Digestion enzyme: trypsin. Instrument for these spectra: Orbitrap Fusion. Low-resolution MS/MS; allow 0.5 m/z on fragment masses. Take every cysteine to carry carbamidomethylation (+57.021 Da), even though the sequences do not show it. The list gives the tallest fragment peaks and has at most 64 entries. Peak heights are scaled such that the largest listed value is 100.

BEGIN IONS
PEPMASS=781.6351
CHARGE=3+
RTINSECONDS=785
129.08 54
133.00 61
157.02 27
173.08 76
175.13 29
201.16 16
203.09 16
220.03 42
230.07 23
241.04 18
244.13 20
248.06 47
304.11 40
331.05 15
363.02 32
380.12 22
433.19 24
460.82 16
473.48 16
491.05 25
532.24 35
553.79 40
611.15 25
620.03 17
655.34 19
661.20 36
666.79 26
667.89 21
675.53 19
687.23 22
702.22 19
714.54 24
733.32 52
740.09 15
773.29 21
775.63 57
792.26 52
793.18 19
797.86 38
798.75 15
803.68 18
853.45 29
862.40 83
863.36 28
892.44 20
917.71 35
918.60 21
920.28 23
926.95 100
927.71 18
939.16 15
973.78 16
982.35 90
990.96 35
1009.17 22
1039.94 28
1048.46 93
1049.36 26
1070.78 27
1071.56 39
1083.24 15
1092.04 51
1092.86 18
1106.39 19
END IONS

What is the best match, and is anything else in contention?
CSDQEEEDEDGEKMEVEER [very high]

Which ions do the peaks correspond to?
926.95 [y15++], 1048.46 [y17++], 862.40 [y14++], 133.00 [a1+], 775.63 [p-H2O+++], 733.32 [y12++], 792.26 [y6+], 1092.04 [y18++], 248.06 [b2+], 220.03 [a2+], 553.79 [y9++], 304.11 [y2+], 797.86 [y13++], 661.20 [y5+], 990.96 [y16++], 532.24 [y4+], 363.02 [b3+], 175.13 [y1+], 853.45 [y14-H2O++], 157.02 [y1-H2O+], 666.79 [y11-H2O++], 611.15 [y10++], 491.05 [b4+], 433.19 [y3+], 920.28 [y7+], 230.07 [b2-H2O+], 1106.39 [y9+], 793.18 [y6+ 13C], 620.03 [b5+], 460.82 [y7++]

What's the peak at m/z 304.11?
What appears at m/z 304.11 is y2+, namely the last 2 residues (ER), charge 1+.

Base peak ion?
The ion y15++ accounts for m/z 926.95: the last 15 residues (EEEDEDGEKMEVEER), charge 2+.